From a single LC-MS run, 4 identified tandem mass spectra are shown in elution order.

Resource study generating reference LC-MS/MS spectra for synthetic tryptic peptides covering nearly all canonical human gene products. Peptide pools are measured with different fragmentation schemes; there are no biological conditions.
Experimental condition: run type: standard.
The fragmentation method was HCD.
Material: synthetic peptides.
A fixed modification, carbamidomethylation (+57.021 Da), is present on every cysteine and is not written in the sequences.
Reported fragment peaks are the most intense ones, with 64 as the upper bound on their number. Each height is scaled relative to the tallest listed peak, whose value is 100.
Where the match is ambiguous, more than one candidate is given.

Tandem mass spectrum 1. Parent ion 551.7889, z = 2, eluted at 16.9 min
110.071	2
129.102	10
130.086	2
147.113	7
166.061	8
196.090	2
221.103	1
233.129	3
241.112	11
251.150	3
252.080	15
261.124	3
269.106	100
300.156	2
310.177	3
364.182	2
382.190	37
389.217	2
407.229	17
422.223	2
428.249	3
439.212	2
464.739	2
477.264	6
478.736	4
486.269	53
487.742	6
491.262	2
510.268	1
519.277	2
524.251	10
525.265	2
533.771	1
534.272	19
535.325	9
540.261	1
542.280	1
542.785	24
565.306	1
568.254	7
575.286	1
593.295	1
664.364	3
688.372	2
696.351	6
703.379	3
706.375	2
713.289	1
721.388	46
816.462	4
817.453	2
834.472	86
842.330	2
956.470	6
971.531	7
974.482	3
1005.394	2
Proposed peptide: MHLGEKPYK (very strong)
Calculated mass: 1101.5641 Da; Neutral mass: 1101.563 Da; Order not shown by the fragments: none
Assignments: 110.071 = imm(H), 129.102 = y1-H2O, 130.086 = y1-NH3, 147.113 = y1, 233.129 = int. PY-CO, 241.112 = a2, 251.150 = int. HL, 261.124 = int. PY, 269.106 = b2, 300.156 = int. LGE, 310.177 = y2, 364.182 = b3-H2O, 382.190 = b3, 389.217 = y3-H2O, 407.229 = y3, 428.249 = int. LGEK, 439.212 = b4, 477.264 = y8-H2O(2+), 478.736 = b8(2+), 486.269 = y8(2+), 535.325 = y4, 540.261 = a5, 542.785 = parent-H2O(2+), 568.254 = b5, 664.364 = y5, 696.351 = b6, 703.379 = y6-H2O, 721.388 = y6, 816.462 = y7-H2O, 817.453 = y7-NH3, 834.472 = y7, 956.470 = b8, 971.531 = y8

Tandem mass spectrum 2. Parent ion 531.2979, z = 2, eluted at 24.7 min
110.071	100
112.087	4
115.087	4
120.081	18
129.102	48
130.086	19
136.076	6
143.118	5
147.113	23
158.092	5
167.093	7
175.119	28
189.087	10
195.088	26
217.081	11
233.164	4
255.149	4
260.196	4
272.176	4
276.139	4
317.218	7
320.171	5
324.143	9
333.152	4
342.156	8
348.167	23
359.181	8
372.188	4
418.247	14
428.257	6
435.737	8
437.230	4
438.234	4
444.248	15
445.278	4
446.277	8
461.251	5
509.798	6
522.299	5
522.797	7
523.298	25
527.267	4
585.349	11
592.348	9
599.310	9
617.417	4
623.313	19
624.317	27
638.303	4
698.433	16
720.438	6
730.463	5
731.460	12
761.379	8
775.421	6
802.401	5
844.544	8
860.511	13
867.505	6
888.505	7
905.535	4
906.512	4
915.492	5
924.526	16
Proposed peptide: HGFKFQGIK (very strong)
Calculated mass: 1060.5818 Da; Neutral mass: 1060.581 Da; Order not shown by the fragments: none
Assignments: 110.071 = imm(H), 120.081 = imm(F), 129.102 = y1-H2O, 130.086 = y1-NH3, 147.113 = y1, 167.093 = a2, 195.088 = b2, 260.196 = y2, 317.218 = y3, 324.143 = b3-H2O, 342.156 = b3, 428.257 = y4-NH3, 445.278 = y4, 461.251 = int. KFQG, 522.299 = parent-H2O(2+), 592.348 = y5, 599.310 = b5-H2O, 720.438 = y6, 802.401 = b7, 867.505 = y7, 915.492 = b8, 924.526 = y8

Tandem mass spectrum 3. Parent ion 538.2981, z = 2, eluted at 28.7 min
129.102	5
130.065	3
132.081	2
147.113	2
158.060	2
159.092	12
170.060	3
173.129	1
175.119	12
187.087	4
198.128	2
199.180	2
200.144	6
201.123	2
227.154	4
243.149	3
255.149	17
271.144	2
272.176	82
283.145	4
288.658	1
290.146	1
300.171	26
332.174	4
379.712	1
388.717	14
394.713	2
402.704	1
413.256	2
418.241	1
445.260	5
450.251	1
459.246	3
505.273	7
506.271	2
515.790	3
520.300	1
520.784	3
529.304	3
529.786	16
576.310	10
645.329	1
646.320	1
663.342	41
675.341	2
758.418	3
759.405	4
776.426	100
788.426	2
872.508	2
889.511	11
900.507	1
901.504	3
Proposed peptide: WILSASKDR (very strong)
Calculated mass: 1074.5822 Da; Neutral mass: 1074.582 Da; Order not shown by the fragments: none
Assignments: 159.092 = imm(W), 173.129 = int. LS-CO, 175.119 = y1, 201.123 = int. LS, 272.176 = a2, 288.658 = y5(2+), 290.146 = y2, 300.171 = b2, 332.174 = y6(2+), 379.712 = y7-H2O(2+), 388.717 = y7(2+), 413.256 = b3, 418.241 = y3, 445.260 = y8(2+), 505.273 = y4, 529.786 = parent-NH3(2+), 576.310 = y5, 645.329 = y6-H2O, 646.320 = y6-NH3, 663.342 = y6, 758.418 = y7-H2O, 759.405 = y7-NH3, 776.426 = y7, 889.511 = y8

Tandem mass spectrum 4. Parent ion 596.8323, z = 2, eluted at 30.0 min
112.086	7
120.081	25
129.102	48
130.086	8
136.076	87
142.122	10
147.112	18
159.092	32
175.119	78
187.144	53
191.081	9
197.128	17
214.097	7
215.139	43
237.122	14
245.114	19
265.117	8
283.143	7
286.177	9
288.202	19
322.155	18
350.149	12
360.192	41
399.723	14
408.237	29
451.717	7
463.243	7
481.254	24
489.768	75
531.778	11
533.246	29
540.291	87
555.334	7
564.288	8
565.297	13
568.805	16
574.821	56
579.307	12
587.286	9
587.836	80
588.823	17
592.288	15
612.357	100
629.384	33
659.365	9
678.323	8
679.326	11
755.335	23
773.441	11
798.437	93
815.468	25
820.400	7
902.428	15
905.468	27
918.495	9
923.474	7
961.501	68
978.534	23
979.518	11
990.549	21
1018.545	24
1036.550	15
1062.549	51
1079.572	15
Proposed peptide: ITYWGQRLR (very strong)
Calculated mass: 1191.6513 Da; Neutral mass: 1191.650 Da; Order not shown by the fragments: G5-R7
Assignments: 112.086 = imm(R-NH3), 136.076 = imm(Y), 159.092 = imm(W), 175.119 = y1, 187.144 = a2, 197.128 = b2-H2O, 215.139 = b2, 237.122 = int. TY-CO, 265.117 = int. TY, 288.202 = y2, 322.155 = int. YW-CO, 350.149 = int. YW, 360.192 = b3-H2O, 399.723 = y6-NH3(2+), 408.237 = y6(2+), 481.254 = y7-NH3(2+), 489.768 = y7(2+), 531.778 = y8-NH3(2+), 540.291 = y8(2+), 555.334 = y4-NH3, 564.288 = b4, 587.836 = parent-H2O(2+), 612.357 = y5-NH3, 629.384 = y5, 798.437 = y6-NH3, 815.468 = y6, 905.468 = b7, 961.501 = y7-NH3, 978.534 = y7, 990.549 = a8, 1018.545 = b8, 1062.549 = y8-NH3, 1079.572 = y8